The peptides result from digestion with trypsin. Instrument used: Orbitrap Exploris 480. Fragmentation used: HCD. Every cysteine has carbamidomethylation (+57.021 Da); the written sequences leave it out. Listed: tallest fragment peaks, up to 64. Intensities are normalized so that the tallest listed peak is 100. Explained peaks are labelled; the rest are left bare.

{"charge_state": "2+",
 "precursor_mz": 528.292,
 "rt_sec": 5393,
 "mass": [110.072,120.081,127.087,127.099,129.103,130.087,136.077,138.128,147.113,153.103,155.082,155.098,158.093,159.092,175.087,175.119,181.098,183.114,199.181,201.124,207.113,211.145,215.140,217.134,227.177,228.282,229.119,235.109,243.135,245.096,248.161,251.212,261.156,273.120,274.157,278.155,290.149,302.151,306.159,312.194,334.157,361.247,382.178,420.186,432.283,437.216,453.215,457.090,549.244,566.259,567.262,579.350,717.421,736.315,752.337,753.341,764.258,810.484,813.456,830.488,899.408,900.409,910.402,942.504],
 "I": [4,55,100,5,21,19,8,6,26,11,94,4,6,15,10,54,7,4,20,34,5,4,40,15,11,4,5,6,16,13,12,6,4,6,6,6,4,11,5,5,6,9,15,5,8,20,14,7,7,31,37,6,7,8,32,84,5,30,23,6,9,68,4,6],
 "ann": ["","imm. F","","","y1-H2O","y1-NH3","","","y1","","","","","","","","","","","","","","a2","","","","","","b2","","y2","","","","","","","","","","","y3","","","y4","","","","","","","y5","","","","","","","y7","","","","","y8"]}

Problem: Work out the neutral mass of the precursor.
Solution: The value is 1054.569 Da, the product of (m/z − 1.00728) and 2.

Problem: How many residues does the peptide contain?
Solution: Residues: 9.

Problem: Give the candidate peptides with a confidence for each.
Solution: LESFFAITK (firm)

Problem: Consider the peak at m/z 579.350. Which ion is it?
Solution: Identity of m/z 579.350: y5 - the last 5 residues (FAITK), charge 1+.

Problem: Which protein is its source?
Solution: Uncharacterized protein (A0A8R2DLR1), residues 58 to 66.